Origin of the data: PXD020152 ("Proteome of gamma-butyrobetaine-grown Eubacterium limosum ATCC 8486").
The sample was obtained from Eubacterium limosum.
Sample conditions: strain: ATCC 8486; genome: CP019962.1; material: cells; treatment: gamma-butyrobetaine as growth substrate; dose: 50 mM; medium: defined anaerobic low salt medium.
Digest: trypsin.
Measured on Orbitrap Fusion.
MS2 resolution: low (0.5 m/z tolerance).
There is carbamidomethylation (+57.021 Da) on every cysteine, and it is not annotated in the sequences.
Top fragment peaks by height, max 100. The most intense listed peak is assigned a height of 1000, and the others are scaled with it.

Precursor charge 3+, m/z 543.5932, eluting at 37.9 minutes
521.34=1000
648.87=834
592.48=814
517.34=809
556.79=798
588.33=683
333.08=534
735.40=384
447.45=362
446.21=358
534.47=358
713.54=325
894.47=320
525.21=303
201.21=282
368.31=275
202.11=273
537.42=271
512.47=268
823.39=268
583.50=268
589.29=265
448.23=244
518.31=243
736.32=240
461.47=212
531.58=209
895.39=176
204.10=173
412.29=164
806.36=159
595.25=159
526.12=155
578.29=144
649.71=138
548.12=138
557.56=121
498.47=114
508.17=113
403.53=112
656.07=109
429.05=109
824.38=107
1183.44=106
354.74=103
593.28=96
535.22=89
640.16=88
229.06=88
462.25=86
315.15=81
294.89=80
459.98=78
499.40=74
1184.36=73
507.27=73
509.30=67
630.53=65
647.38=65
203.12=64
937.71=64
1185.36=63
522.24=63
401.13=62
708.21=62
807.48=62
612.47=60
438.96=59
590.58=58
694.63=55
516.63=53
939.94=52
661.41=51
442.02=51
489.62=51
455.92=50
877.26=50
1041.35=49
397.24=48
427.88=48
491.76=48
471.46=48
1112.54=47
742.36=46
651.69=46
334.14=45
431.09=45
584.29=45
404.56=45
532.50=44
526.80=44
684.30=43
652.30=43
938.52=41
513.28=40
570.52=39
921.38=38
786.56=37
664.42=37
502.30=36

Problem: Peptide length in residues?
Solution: 15 residues in total.

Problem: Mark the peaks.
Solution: 204.10 y2, 315.15 y3-H2O, 333.08 y3, 368.31 y7++, 412.29 b7++, 446.21 y4, 447.45 b8++, 461.47 y9++, 517.34 y5, 518.31 y5 isotope, 521.34 b9++, 556.79 b10++, 583.50 y11++ or b11-H2O++, 588.33 y6, 589.29 y6 isotope, 592.48 b11++, 595.25 b5, 648.87 b12++, 708.21 b6, 713.54 b13++, 735.40 y7, 736.32 y7 isotope, 806.36 y8, 807.48 y8 isotope, 823.39 b7, 824.38 b7 isotope, 894.47 b8, 895.39 b8 isotope, 921.38 y9, 1041.35 b9, 1112.54 b10, 1183.44 b11, 1184.36 b11 isotope

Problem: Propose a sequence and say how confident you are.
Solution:
1) QYDGMLDAFAALEGK (almost certain)

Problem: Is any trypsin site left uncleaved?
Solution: Count: 0.

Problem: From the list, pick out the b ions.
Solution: b5, b6, b7, b8, b9, b10, b11, b12 and b13.

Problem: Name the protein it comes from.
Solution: Amino acid ABC transporter substrate-binding protein (B2M23_15630, A0AAC9W486), residues 178 to 192 (shared; other genes: 2).

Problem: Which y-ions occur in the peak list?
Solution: y2, y3, y4, y5, y6, y7, y8 and y9.